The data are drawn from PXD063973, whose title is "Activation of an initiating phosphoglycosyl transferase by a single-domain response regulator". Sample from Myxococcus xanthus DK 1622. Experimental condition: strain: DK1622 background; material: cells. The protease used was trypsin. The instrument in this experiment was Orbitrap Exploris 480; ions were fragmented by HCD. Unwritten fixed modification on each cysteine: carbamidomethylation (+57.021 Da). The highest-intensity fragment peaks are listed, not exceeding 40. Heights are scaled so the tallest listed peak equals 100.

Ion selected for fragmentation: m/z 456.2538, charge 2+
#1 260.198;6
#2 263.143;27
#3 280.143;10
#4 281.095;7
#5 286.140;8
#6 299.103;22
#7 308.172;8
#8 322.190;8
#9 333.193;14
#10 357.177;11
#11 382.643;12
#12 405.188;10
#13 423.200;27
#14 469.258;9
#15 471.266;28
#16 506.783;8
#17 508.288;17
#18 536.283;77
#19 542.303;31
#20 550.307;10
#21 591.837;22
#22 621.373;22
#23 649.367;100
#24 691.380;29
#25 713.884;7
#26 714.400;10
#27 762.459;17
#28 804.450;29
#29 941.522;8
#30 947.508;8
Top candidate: HAVDILLM
ID confidence: 0.99
Modified residues: none
Monoisotopic mass: 910.4946 Da
Protein match: Vitamin B12-dependent ribonucleotide reductase (MXAN_2925, Q1D887)
Taxon: Myxococcus xanthus
Observed mass: 910.493 Da
Matched peaks:
y2 263.143
b3 308.172
b4 423.200
b5 536.283
b6 649.367
b7 762.459
b4-H2O 405.188
a5 508.288
a6 621.373
int(AVD) 286.140